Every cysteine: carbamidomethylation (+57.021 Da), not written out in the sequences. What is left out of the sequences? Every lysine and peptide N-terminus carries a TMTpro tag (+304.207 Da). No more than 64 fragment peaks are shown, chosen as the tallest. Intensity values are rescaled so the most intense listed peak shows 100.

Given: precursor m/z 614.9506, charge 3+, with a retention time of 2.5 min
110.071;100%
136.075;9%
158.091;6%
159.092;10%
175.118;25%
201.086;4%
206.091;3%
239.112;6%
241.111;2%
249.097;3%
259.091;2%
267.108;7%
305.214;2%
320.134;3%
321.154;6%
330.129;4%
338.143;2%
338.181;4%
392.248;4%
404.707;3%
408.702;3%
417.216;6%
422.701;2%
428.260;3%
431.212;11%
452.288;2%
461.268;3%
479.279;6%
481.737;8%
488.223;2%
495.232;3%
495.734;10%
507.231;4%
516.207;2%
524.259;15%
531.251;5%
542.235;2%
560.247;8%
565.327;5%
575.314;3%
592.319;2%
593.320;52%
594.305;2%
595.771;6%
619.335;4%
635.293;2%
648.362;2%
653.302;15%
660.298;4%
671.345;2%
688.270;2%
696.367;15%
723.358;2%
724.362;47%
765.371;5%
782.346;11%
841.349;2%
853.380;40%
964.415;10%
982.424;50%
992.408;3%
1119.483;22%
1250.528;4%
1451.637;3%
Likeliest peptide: SSNMHEAEEWYR
ID confidence: confident, 99%
Bonds covered: 11 of 11 | From protein: Glial fibrillary acidic protein (GFAP, P14136) | Organism: Homo sapiens | Precursor neutral mass: 1841.830 Da | Peptide ends: one end was not made by the enzyme
Fragment annotation: imm H = 110.07 | imm Y = 136.08 | y1-NH3 = 158.09 | imm W = 159.09 | y1 = 175.12 | internal EA = 201.09 | internal HE-CO = 239.11 | internal HE-H2O = 249.10 | internal EE = 259.09 | internal HE = 267.11 | whole tag = 305.21 | internal HEA-H2O = 320.13 | y2-NH3 = 321.15 | internal EAE = 330.13 | internal HEA = 338.14 | y2 = 338.18 | b1 = 392.25 | b5-NH3++ = 422.70 | b5++ = 431.21 | b2-H2O = 461.27 | b2 = 479.28 | b6++ = 495.73 | y3-NH3 = 507.23 | internal AEEW = 516.21 | y3 = 524.26 | b7++ = 531.25 | y8++ = 560.25 | a3 = 565.33 | b3-H2O = 575.31 | b3 = 593.32 | b8++ = 595.77 | y4-H2O = 635.29 | y4 = 653.30 | b9++ = 660.30 | a4 = 696.37 | b4 = 724.36 | y5 = 782.35 | y6 = 853.38 | y7-H2O = 964.42 | y7 = 982.42 | y8 = 1119.48 | y9 = 1250.53

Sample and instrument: The sample was sourced from Homo sapiens. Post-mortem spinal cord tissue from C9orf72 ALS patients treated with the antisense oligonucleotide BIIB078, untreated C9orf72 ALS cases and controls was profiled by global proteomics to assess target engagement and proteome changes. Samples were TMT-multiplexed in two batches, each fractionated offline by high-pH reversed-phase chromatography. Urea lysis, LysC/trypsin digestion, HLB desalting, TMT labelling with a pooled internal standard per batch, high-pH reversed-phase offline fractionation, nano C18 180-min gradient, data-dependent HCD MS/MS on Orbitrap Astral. Conditions of this sample: run type: fraction series; material: spinal cord tissue; extract: high-pH reversed-phase peptide fraction; fraction: 43. Proteolysis was carried out with trypsin. Peptides were fragmented with HCD and the spectra were recorded on Orbitrap Astral.